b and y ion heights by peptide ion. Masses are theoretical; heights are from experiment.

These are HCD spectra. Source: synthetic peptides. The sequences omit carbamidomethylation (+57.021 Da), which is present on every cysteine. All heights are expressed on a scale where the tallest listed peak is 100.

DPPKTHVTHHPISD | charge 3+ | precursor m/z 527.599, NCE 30
-----
• 684.855, 100 <y12(2+)>
• 221.077, 61 <y2>
• 431.214, 38 <y4>
• 575.791, 23 <b10(2+)>
• 806.379, 19 <y7>
• 213.087, 16 <b2>
• 676.341, 14 <b6>
• 680.860, 13 <b12(2+)>
• 572.281, 12 <y10(2+)>
• 134.045, 10 <y1>
• 568.273, 9 <y5>
• 636.328, 9 <y11(2+)>
• 453.227, 7 <y8(2+)>
• 705.331, 4 <y6>
• 905.448, 4 <y8>
-----

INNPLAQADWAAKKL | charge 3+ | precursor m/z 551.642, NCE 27
-----
• 656.375, 100 <y12(2+)>
• 713.396, 58 <y13(2+)>
• 228.134, 44 <b2>
• 770.418, 41 <y14(2+)>
• 551.306, 25 <y10(2+)>
• 342.177, 14 <b3>
• 260.197, 11 <y2>
• 607.848, 10 <y11(2+)>
• 552.314, 9 <b5>
• 716.445, 8 <y6>
• 132.102, 7 <y1>
• 1101.605, 7 <y10>
• 358.726, 6 <y6(2+)>
• 459.329, 5 <y4>
• 530.366, 5 <y5>
• 902.509, 5 <y8>
• 388.292, 4 <y3>
• 831.472, 4 <y7>
• 1030.568, 4 <y9>
• 451.758, 3 <y8(2+)>
• 515.788, 3 <y9(2+)>
• 439.230, 2 <b4>
• 623.351, 2 <b6>
• 1311.742, 2 <y12>
• 416.240, 1 <y7(2+)>
• 761.412, 1 <b14(2+)>
• 1214.689, 1 <y11>
-----

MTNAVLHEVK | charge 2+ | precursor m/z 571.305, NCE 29
-----
• 909.515, 100 <y8>
• 625.367, 69 <y5>
• 795.472, 51 <y7>
• 724.435, 49 <y6>
• 147.113, 45 <y1>
• 505.785, 39 <y9(2+)>
• 1010.563, 38 <y9>
• 233.095, 37 <b2>
• 455.261, 31 <y8(2+)>
• 512.283, 30 <y4>
• 246.181, 23 <y2>
• 418.175, 23 <b4>
• 347.138, 17 <b3>
• 896.429, 14 <b8>
• 995.498, 8 <b9>
• 375.224, 7 <y3>
-----

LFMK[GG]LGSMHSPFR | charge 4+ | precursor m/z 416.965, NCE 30
-----
• 506.272, 100 <y4>
• 516.258, 88 <y9(2+)>
• 459.716, 83 <y8(2+)>
• 419.240, 65 <y3>
• 261.160, 56 <b2>
• 643.331, 54 <y5>
• 322.169, 34 <y5(2+)>
• 918.425, 30 <y8>
• 175.119, 27 <y1>
• 637.327, 19 <y10(2+)>
• 468.901, 14 <y11(3+)>
• 1031.509, 12 <y9>
• 517.923, 10 <y12(3+)>
• 774.372, 9 <y6>
• 210.124, 7 <y3(2+)>
• 387.689, 7 <y6(2+)>
-----

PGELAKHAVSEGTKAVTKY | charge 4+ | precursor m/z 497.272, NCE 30
-----
• 182.081, 100 <y1>
• 630.342, 93 <y18(3+)>
• 464.249, 59 <y13(3+)>
• 284.124, 34 <b3>
• 627.340, 31 <y12(2+)>
• 452.256, 28 <b9(2+)>
• 596.340, 28 <b6>
• 602.335, 28 <b18(3+)>
• 155.081, 24 <b2>
• 397.208, 21 <b4>
• 402.722, 21 <b8(2+)>
• 411.224, 21 <y3>
• 434.250, 21 <y8(2+)>
• 310.176, 17 <y2>
• 468.245, 17 <b5>
• 510.292, 17 <y4>
• 568.321, 17 <y16(3+)>
• 695.870, 17 <y13(2+)>
• 560.293, 14 <b11(2+)>
• 588.804, 14 <b12(2+)>
• 591.822, 14 <y11(2+)>
• 639.328, 14 <b13(2+)>
• 367.203, 10 <b7(2+)>
• 611.335, 10 <y17(3+)>
• 355.216, 7 <y6(2+)>
• 492.932, 7 <b15(3+)>
• 495.772, 7 <b10(2+)>
• 559.637, 7 <b17(3+)>
• 703.375, 7 <b14(2+)>
• 709.424, 7 <y6>
• 738.894, 7 <b15(2+)>
• 788.428, 7 <b16(2+)>
• 838.952, 7 <b17(2+)>
• 867.493, 7 <y8>
• 903.505, 7 <b9>
• 525.954, 3 <b16(3+)>
• 759.917, 3 <y14(2+)>
-----

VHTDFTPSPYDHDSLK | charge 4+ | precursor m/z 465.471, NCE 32
-----
• 487.733, 100 <y8(2+)>
• 237.135, 60 <b2>
• 600.278, 57 <b5>
• 453.209, 53 <b4>
• 974.458, 45 <y8>
• 147.113, 43 <y1>
• 531.249, 32 <y9(2+)>
• 714.342, 28 <y6>
• 877.405, 28 <y7>
• 599.315, 26 <y5>
• 386.852, 15 <y10(3+)>
• 579.775, 15 <y10(2+)>
• 347.229, 14 <y3>
• 462.256, 12 <y4>
• 1061.490, 11 <y9>
• 338.182, 10 <b3>
• 573.267, 9 <b10(2+)>
• 260.197, 8 <y2>
• 439.206, 8 <y7(2+)>
• 701.325, 7 <b6>
• 227.108, 6 <b4(2+)>
• 351.166, 5 <b6(2+)>
• 300.161, 2 <y5(2+)>
-----

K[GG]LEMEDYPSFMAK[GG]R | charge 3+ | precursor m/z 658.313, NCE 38
-----
• 853.435, 100 <y6>
• 950.488, 73 <y7>
• 766.403, 67 <y5>
• 619.334, 61 <y4>
• 488.294, 45 <y3>
• 175.119, 31 <y1>
• 860.382, 28 <b6>
• 356.229, 24 <b2>
• 485.272, 24 <b3>
• 417.257, 13 <y2>
• 1023.445, 13 <b7>
• 616.312, 11 <b4>
• 243.140, 10 <b3(2+)>
• 475.747, 8 <y7(2+)>
• 745.355, 8 <b5>
• 1113.551, 3 <y8>
-----

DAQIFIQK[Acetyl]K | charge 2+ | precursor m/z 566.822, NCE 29
-----
• 705.429, 100 <y5>
• 315.130, 64 <b3>
• 818.513, 52 <y6>
• 558.361, 37 <y4>
• 317.218, 28 <y2>
• 445.277, 28 <y3>
• 187.071, 24 <b2>
• 147.113, 10 <y1>
• 428.214, 10 <b4>
• 575.282, 8 <b5>
• 946.572, 5 <y7>
• 353.218, 4 <y5(2+)>
• 473.790, 1 <y7(2+)>
-----

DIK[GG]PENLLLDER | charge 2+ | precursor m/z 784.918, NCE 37
-----
• 1098.579, 100 <y9>
• 304.162, 37 <y2>
• 471.256, 18 <b3>
• 175.119, 14 <y1>
• 872.484, 10 <y7>
• 1001.526, 7 <y8>
• 645.357, 6 <y5>
• 419.188, 4 <y3>
• 532.273, 4 <y4>
• 758.441, 4 <y6>
• 1340.717, 3 <y10>
-----

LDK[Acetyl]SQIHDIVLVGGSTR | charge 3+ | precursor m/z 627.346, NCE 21
-----
• 477.242, 100 <y5>
• 596.322, 97 <b10(2+)>
• 652.864, 69 <b11(2+)>
• 576.310, 58 <y6>
• 702.398, 49 <b12(2+)>
• 546.788, 44 <b9(2+)>
• 689.394, 41 <y7>
• 883.973, 25 <y16(2+)>
• 826.460, 23 <y15(2+)>
• 420.220, 21 <y4>
• 741.407, 20 <y14(2+)>
• 730.909, 18 <b13(2+)>
• 1191.637, 18 <b10>
• 490.246, 16 <b8(2+)>
• 788.462, 15 <y8>
• 577.320, 13 <y11(2+)>
• 345.201, 9 <y7(2+)>
• 1092.568, 9 <b9>
• 1304.721, 9 <b11>
• 399.224, 8 <b3>
• 288.659, 7 <y6(2+)>
• 229.118, 5 <b2>
• 432.732, 4 <b7(2+)>
• 979.484, 4 <b8>
• 363.199, 3 <y3>
• 633.862, 3 <y12(2+)>
• 697.891, 3 <y13(2+)>
• 394.735, 2 <y8(2+)>
• 901.547, 2 <y9>
• 1016.573, 2 <y10>
• 614.314, 1 <b5>
• 759.420, 1 <b14(2+)>
• 802.936, 1 <b15(2+)>
-----

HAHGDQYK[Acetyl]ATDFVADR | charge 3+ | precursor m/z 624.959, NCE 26
-----
• 490.223, 100 <b8(2+)>
• 894.432, 80 <y8>
• 823.394, 59 <y7>
• 525.741, 39 <b9(2+)>
• 607.320, 32 <y5>
• 722.347, 32 <y6>
• 809.333, 24 <b7>
• 633.779, 21 <b11(2+)>
• 646.269, 18 <b6>
• 1064.537, 15 <y9>
• 361.183, 14 <y3>
• 460.251, 14 <y4>
• 323.638, 12 <b6(2+)>
• 576.265, 10 <b10(2+)>
• 979.438, 9 <b8>
• 175.119, 7 <y1>
• 405.170, 7 <b7(2+)>
• 518.211, 7 <b5>
• 532.772, 7 <y9(2+)>
• 1050.475, 7 <b9>
• 209.103, 5 <b2>
• 614.304, 5 <y10(2+)>
• 707.313, 5 <b12(2+)>
• 832.887, 3 <y14(2+)>
• 290.146, 2 <y2>
• 346.162, 2 <b3>
• 412.201, 2 <y7(2+)>
• 756.847, 2 <b13(2+)>
• 1227.600, 2 <y10>
-----